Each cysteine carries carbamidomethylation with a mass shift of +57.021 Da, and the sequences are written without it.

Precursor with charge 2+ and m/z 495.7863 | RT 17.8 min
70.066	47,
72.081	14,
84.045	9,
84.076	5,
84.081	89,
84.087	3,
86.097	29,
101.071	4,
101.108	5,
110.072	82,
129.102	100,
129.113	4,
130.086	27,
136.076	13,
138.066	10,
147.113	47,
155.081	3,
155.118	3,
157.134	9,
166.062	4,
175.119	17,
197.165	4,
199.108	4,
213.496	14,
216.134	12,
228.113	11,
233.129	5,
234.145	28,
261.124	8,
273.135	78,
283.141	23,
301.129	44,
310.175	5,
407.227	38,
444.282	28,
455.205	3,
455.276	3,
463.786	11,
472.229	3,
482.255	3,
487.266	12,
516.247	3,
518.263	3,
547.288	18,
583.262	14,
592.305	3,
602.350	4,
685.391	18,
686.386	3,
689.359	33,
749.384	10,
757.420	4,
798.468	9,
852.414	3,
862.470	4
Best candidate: KLM[Oxidation]SAPLSK (99%)
Mods: oxidation on M3; Elemental formula: C43H79N11O13S; Calculated monoisotopic mass: 989.5580 Da; Matched intensity: 50%; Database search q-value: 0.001; From protein: KOW domain-containing protein (DPMN_166102, A0A9D4EW81); Protein positions: 28-36; Organism: Dreissena polymorpha; Precursor neutral mass: 989.558 Da; Order taken from the database: S4-A5, P6-L7
Fragment ions: 147.113 [y1 +K] | 234.145 [y2 +S] | 444.282 [y4 +PL] | 602.350 [y6 +SA] | 749.384 [y7 +M[Oxidation]] | 862.470 [y8 +L] | 547.288 [b5] | 757.420 [b7 +PL] | 129.102 [y1-H2O] | 130.086 [y1-NH3] | 216.134 [y2-H2O] | 685.391 [y7-CH4SO] | 798.468 [y8-CH4SO] | 101.108 [a1] | 463.786 [precursor-CH4SO²⁺] | 70.066 [P immonium] | 84.081 [K-NH3 immonium] | 86.097 [L/I immonium]
Probable co-eluting peptide: HYPGQPYK (2+), giving 301.129 [b2] | 310.175 [y2] | 407.227 [y3] | 455.205 [b4] | 583.262 [b5] | 592.305 [y5] | 689.359 [y6]

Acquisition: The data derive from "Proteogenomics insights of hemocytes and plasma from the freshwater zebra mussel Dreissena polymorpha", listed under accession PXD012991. Taxonomy: Dreissena polymorpha. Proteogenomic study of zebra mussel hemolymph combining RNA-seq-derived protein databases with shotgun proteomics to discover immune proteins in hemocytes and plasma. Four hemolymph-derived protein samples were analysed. The proteins had been digested by trypsin. Note that the instrument was Q Exactive.